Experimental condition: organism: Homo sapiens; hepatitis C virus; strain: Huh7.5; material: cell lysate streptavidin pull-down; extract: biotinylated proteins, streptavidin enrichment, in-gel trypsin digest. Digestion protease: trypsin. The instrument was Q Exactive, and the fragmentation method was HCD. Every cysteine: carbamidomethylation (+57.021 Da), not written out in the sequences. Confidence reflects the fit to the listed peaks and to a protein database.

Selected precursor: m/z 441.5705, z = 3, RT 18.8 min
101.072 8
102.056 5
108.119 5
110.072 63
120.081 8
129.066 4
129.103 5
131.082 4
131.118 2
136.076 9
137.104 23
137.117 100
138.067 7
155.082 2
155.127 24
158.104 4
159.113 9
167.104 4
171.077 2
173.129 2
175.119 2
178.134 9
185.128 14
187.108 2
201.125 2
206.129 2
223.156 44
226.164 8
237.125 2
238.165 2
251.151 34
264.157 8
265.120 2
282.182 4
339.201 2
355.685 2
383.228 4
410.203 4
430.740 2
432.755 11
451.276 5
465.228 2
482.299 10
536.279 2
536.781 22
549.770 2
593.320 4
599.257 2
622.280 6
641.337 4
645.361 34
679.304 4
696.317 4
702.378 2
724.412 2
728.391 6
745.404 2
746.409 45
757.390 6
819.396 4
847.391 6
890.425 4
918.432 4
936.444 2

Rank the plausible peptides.
HLPDR(+10)QDGPAAK(+8)
Reliability: almost certain
Lower-ranked matches: none close

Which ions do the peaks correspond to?
m/z 155.127: y1 +K(+8)
m/z 226.164: y2 +A
m/z 451.276: y5 +GPA
m/z 430.740: y8++ +R(+10)QD
m/z 536.781: y10++ +PD
m/z 593.320: y11++ +L
m/z 251.151: b2 +HL
m/z 465.228: b8++
m/z 137.117: y1-H2O
m/z 223.156: a2
m/z 410.203: DR(+10)Q internal
m/z 622.280: PDR(+10)QD internal
m/z 679.304: PDR(+10)QDG internal
m/z 101.072: Q immonium
m/z 110.072: H immonium